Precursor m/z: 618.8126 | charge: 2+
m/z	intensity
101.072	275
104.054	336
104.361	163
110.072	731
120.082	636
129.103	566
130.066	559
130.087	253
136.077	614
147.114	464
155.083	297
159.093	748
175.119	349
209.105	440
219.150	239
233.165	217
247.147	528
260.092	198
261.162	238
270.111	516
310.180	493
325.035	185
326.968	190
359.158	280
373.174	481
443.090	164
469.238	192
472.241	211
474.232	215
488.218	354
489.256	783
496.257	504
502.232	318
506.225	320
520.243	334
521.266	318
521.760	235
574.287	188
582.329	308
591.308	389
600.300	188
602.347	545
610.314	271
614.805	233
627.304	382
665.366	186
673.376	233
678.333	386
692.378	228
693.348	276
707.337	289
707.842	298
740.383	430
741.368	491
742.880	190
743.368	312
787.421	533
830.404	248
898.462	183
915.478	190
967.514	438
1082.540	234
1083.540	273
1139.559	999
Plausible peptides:
1. PGDGGLLMWYK (prob. 0.99)
Modified residues: none; Calculated mass: 1235.6009 Da; Precursor error: +7.9 ppm; Intensity explained: 38%; Bond coverage: 8 of 10; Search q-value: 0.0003; Neutral mass: 1235.611 Da
Assigned peaks:
101.072	275	unknown
104.054	336	immonium M
104.361	163	unknown
110.072	731	unknown
120.082	636	unknown
129.103	566	y1-H2O+
130.066	559	unknown
130.087	253	y1-NH3+
136.077	614	immonium Y
147.114	464	y1+
155.083	297	b2+
159.093	748	immonium W
175.119	349	unknown
209.105	440	unknown
219.150	239	unknown
233.165	217	unknown
247.147	528	unknown
260.092	198	unknown
261.162	238	unknown
270.111	516	b3+
310.180	493	y2+
325.035	185	unknown
326.968	190	unknown
359.158	280	unknown
373.174	481	unknown
443.090	164	unknown
469.238	192	unknown
472.241	211	unknown
474.232	215	unknown
488.218	354	unknown
489.256	783	unknown
496.257	504	y3+
502.232	318	unknown
506.225	320	unknown
520.243	334	unknown
521.266	318	unknown
521.760	235	unknown
574.287	188	unknown
582.329	308	a7+
591.308	389	unknown
600.300	188	unknown
602.347	545	unknown
610.314	271	b7+
614.805	233	unknown
627.304	382	y4+
665.366	186	unknown
673.376	233	unknown
678.333	386	unknown
692.378	228	unknown
693.348	276	unknown
707.337	289	unknown
707.842	298	unknown
740.383	430	y5+
741.368	491	b8+
742.880	190	unknown
743.368	312	unknown
787.421	533	unknown
830.404	248	unknown
898.462	183	unknown
915.478	190	unknown
967.514	438	y8+
1082.540	234	y9+
1083.540	273	y9+ M+1
1139.559	999	y10+

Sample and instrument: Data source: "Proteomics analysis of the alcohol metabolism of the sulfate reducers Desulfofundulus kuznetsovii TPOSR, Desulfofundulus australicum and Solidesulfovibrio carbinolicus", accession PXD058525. Sample details: material: cells; genotype: wild type; treatment: electron donor: methanol; dose: 20 mM; medium: sulfate basal medium with cobalt and vitamin B12; time: mid-exponential phase. Cleaved with trypsin. Recorded with HCD fragmentation (instrument: Orbitrap Exploris 480).